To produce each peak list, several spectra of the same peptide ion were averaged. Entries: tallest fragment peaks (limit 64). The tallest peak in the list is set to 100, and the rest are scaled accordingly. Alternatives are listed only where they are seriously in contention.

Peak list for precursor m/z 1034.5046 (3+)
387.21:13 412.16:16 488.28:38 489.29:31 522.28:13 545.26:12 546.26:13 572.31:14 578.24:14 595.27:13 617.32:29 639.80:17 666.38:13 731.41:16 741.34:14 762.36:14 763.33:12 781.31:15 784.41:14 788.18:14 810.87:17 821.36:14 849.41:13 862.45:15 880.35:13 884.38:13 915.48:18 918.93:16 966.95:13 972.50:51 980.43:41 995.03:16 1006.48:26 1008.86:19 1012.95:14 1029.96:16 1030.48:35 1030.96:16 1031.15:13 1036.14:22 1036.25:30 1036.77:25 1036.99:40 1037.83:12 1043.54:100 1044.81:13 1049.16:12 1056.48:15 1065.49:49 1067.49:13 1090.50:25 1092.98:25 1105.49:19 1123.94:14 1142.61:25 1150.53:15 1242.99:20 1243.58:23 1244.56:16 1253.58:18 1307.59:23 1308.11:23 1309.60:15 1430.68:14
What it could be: {"KMEVC(cam)MTPLPEVNSVDEVAGGQLEPFPK": "90%"}
Formula: C135H217N33O44S3; Calculated mass: 3100.4919 Da; Bonds covered: 8 of 27
Ion assignments: y4 (488.28); y10++ (522.28); y5 (617.32); b15-H2O++ (849.41); b7 (880.35); y8 (915.48); y9 (972.50); b17++ (980.43); y19++ (1006.48); b18++ (1029.96); b18++ isotope (1030.48); y10 (1043.54); b19-H2O++ (1056.48); b19++ (1065.49); b9 (1090.50); y11 (1142.61); b24++ (1307.59); b24++ isotope (1308.11)

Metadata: Taxonomy: Zea mays. Acquired with CID fragmentation.